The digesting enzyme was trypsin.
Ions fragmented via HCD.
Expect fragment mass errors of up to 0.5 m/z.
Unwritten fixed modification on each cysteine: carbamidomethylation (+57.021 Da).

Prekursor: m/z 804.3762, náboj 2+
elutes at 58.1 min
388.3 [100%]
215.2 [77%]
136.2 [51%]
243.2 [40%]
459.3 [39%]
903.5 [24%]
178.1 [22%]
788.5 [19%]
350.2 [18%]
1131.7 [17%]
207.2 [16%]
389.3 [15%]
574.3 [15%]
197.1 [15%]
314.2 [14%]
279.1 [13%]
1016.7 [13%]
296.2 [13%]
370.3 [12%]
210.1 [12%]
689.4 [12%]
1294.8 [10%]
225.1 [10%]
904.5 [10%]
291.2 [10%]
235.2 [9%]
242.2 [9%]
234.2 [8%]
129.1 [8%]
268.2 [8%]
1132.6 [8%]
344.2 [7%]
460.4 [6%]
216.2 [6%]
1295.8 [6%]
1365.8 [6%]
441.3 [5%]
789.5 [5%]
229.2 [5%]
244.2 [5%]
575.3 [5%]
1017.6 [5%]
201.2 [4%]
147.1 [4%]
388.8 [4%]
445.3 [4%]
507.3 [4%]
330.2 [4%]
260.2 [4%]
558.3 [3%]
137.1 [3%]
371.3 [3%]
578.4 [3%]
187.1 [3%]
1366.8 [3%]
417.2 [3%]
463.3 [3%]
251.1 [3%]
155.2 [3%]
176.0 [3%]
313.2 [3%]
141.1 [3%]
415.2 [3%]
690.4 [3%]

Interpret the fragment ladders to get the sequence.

A neutral mass of 1606.738 Da follows from the precursor at m/z 804.3762 with charge 2+.

With water plus a proton (19.018) as the starting point, the y ladder from the C-terminus reads:
y1 147.1: +128.1 = K/Q
y2 234.2: +87.1 = S
y3 291.2: +57.0 = G
y4 388.3: +97.1 = P
y5 459.3: +71.0 = A
y7 689.4: +230.1 = a gap consistent with D + D, or E + T, or M + V
y8 788.5: +99.1 = V
y9 903.5: +115.0 = D
y10 1016.7: +113.2 = L/I
y11 1131.7: +115.0 = D
y12 1294.8: +163.1 = Y
y13 1365.8: +71.0 = A
What remains between the final y ion and the whole peptide (MH+)? 241.9 = a gap consistent with E + L/I, or K/Q + N

In the b series, reading runs from the N-terminus and begins at a proton (1.007):
b2 243.2: +242.2 = a gap consistent with E + L/I, or K/Q + N
b3 314.2: +71.0 = A

So far the sequence reads (242.2 Da)AYDLDV(230.1 Da)APGS(K/Q), with masses in place of the unread parts. Mass does not tell L from I, so L stands for either.

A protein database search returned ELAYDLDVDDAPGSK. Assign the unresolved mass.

242.2 = EL (calculated 242.127)
230.1 = DD (calculated 230.054)
Whole peptide: calculated 1606.736 Da, measured 1606.738.

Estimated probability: 99%
Matched peaks:
| m/z | ion |
|---|---|
| 129.1 | y1-H2O |
| 136.2 | imm(Y) |
| 147.1 | y1 |
| 215.2 | a2 |
| 225.1 | b2-H2O |
| 234.2 | y2 |
| 243.2 | b2 |
| 291.2 | y3 |
| 296.2 | b3-H2O |
| 314.2 | b3 |
| 370.3 | y4-H2O |
| 388.3 | y4 |
| 441.3 | y5-H2O |
| 459.3 | y5 |
| 460.4 | y5 M+1 |
| 574.3 | y6 or b5-H2O |
| 689.4 | y7 |
| 690.4 | y7 M+1 |
| 788.5 | y8 |
| 789.5 | y8 M+1 |
| 903.5 | y9 |
| 904.5 | y9 M+1 |
| 1016.7 | y10 |
| 1017.6 | y10 M+1 |
| 1131.7 | y11 |
| 1132.6 | y11 M+1 |
| 1294.8 | y12 |
| 1295.8 | y12 M+1 |
| 1365.8 | y13 |
| 1366.8 | y13 M+1 |